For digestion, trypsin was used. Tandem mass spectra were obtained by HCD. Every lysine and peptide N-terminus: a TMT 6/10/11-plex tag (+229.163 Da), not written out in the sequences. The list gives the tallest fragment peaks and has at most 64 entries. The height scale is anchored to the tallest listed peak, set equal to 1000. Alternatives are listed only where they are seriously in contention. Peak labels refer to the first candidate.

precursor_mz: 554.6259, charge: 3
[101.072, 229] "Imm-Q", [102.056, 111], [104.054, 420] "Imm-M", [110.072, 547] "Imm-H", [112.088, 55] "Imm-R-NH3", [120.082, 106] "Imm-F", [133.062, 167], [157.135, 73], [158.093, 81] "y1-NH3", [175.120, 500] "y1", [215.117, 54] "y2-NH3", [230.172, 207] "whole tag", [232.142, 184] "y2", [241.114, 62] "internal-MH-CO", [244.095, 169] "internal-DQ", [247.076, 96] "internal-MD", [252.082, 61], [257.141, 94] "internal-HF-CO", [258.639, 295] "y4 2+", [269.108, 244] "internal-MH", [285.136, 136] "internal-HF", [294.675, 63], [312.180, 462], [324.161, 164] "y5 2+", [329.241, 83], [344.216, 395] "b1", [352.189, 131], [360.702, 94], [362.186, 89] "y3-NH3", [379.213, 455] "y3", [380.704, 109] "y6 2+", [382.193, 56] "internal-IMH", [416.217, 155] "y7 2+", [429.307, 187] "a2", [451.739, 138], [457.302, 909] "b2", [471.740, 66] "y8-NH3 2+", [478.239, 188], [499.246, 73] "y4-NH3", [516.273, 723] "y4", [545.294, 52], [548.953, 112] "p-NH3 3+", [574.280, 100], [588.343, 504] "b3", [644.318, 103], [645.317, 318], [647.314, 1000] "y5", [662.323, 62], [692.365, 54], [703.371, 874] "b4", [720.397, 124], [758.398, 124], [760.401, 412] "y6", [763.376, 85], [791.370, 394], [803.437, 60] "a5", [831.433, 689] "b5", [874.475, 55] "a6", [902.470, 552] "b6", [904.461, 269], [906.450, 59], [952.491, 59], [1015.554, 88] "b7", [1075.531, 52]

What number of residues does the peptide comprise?
12 residues long.

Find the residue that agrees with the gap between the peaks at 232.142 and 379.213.
Difference 147.071, in line with phenylalanine (F) (residue mass 147.068).

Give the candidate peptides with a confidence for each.
NLMDQAIMHFGR (prob. 99%)

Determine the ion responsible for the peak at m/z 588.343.
Assignment for m/z 588.343: b3, i.e. the first 3 residues (NLM), charge 1+.

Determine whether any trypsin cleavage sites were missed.
None were missed.